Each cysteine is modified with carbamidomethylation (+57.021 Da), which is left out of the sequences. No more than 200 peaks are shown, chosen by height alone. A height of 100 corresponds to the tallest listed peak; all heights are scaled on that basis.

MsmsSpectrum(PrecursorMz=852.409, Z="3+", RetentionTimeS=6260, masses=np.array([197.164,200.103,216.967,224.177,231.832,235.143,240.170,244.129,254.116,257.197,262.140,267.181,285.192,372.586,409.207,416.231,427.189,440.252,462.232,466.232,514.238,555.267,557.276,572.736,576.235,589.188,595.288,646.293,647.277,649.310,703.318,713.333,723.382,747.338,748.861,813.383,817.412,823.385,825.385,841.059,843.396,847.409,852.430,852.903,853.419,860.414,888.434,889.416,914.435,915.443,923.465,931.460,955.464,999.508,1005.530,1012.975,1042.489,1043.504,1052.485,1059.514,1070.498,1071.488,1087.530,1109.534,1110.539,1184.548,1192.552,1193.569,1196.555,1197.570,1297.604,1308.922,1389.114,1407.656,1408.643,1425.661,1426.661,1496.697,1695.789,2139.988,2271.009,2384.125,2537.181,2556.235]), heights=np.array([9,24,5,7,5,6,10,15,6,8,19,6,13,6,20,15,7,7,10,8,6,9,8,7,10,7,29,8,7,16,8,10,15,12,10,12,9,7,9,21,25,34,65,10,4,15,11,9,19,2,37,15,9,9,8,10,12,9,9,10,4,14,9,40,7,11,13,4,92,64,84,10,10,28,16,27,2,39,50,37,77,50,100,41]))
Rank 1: (carb)-KLMDDTIAQAQTSGEAEKWFDK, probability 0.90
Mods: carbamylation on the N-terminus | Elemental formula: C110H171N29O39S | Theoretical neutral mass: 2554.2010 Da
Fragment matches:
m/z 1196.56: y10
m/z 1297.60: y11
m/z 2271.01: y20
m/z 2384.13: y21
m/z 1695.79: y15
m/z 1109.53: y9
m/z 1496.70: y13
m/z 2139.99: y19
m/z 923.47: y7
m/z 595.29: y4
m/z 1407.66: y12-H2O
m/z 1425.66: y12
m/z 843.40: b7-NH3
m/z 200.10: b3-NH3²⁺
m/z 409.21: y3
m/z 914.44: b8-NH3
m/z 262.14: y2
m/z 649.31: y11²⁺
m/z 723.38: y5
m/z 931.46: b8
m/z 416.23: b3
m/z 860.41: b7
m/z 244.13: y2-H2O
m/z 285.19: b2
m/z 1192.55: y21²⁺
m/z 747.34: b6
m/z 1042.49: b9-NH3
m/z 713.33: y12²⁺
m/z 1012.98: y18²⁺
m/z 1059.51: b9
m/z 462.23: y7²⁺
m/z 748.86: y13²⁺
m/z 1052.49: y8
m/z 555.27: y9²⁺
m/z 955.46: y17²⁺
m/z 557.28: b10-NH3²⁺
m/z 646.29: b5
m/z 257.20: a2
m/z 466.23: b8²⁺
m/z 1110.54: y9 iso1
m/z 267.18: b2-H2O
m/z 514.24: b4-NH3
m/z 1070.50: y19²⁺
m/z 1426.66: y12 iso1
m/z 915.44: b8-NH3 iso1

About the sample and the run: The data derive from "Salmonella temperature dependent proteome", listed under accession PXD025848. The sample was obtained from Salmonella enterica subsp. enterica serovar Typhimurium str. 14028S. Conditions of this sample: strain: 14028s (NCTC 12023); genotype: wild type; material: whole cell lysate; treatment: growth temperature 20 °C; medium: LB medium. Peptides were produced with trypsin as the protease. MS/MS acquired on Q Exactive.